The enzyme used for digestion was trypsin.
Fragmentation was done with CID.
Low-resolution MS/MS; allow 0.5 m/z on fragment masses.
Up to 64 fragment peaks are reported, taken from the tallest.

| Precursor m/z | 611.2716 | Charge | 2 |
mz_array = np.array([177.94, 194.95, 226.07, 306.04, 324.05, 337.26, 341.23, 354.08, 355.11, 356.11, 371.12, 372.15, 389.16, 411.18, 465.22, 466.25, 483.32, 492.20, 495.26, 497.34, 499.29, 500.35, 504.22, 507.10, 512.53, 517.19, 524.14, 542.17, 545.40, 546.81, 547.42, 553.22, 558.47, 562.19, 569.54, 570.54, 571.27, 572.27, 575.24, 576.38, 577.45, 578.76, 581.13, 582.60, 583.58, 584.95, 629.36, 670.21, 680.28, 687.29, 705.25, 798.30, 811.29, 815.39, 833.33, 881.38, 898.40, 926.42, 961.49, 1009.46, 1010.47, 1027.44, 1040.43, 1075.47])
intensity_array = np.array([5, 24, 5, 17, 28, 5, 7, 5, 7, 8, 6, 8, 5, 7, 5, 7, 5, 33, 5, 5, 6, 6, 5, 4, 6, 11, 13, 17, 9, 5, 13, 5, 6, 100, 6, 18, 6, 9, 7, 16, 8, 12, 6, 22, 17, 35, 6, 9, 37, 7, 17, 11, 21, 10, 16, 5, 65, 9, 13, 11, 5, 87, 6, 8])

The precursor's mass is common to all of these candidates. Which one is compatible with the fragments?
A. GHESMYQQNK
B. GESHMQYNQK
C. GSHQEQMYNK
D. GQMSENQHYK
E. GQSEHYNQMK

The answer is A, GHESMYQQNK. Totals of matched b and y ions: 15 for A, 9 for B, 4 for C, 3 for D and 3 for E.

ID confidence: confident
Fragment annotation: 1027.44 y8, 898.40 y7, 680.28 y5, 324.05 b3, 194.95 b2, 811.29 y6, 542.17 b5, 306.04 b3-18, 705.25 b6, 833.33 b7, 524.14 b5-18, 961.49 b8, 517.19 y4, 1009.46 y8-18, 372.15 y3-17, 1075.47 b9, 687.29 b6-18, 411.18 b4, 371.12 y3-18, 499.29 y4-18, 389.16 y3, 881.38 y7-17